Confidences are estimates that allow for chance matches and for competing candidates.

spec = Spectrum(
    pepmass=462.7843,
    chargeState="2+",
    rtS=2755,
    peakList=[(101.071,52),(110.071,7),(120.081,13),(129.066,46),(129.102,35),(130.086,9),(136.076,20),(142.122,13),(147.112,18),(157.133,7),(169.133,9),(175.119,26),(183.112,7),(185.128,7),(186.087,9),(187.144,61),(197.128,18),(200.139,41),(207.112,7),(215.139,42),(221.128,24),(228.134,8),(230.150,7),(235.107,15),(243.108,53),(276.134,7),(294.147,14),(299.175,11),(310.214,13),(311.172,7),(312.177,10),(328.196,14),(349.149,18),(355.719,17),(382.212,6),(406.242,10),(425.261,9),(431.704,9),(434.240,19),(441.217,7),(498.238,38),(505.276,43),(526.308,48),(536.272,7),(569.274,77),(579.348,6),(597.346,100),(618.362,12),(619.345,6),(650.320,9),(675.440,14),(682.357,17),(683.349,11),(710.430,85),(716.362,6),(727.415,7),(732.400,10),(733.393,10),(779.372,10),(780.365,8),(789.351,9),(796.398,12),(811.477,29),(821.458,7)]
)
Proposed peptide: LTIATIHR
How sure: 99%
Chemical formula: C41H73N13O11 | Monoisotopic mass: 923.5553 Da | Matched intensity: 37% | Measured neutral mass: 923.554 Da
Peaks accounted for: imm. H = 110.071; y1 = 175.119; a2 = 187.144; b2-H2O = 197.128; b2 = 215.139; y5^2 = 299.175; b3-H2O = 310.214; y2 = 312.177; y6^2 = 355.719; y7^2 = 406.242; y3 = 425.261; y4 = 526.308; y5 = 597.346; y6 = 710.430; y7 = 811.477
Looks chimeric with: GANIAGFM(ox)K/2 at m/z 462.73, with b2 = 129.066; y1 = 147.112; b3 = 243.108; y2 = 294.147; y3 = 441.217; y4 = 498.238; y5 = 569.274; y6 = 682.357; y7 = 796.398

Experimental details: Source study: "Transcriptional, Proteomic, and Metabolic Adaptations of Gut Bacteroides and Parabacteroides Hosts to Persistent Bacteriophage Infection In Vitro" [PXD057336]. Cleaved with trypsin. Acquired on Orbitrap Exploris 480 with HCD.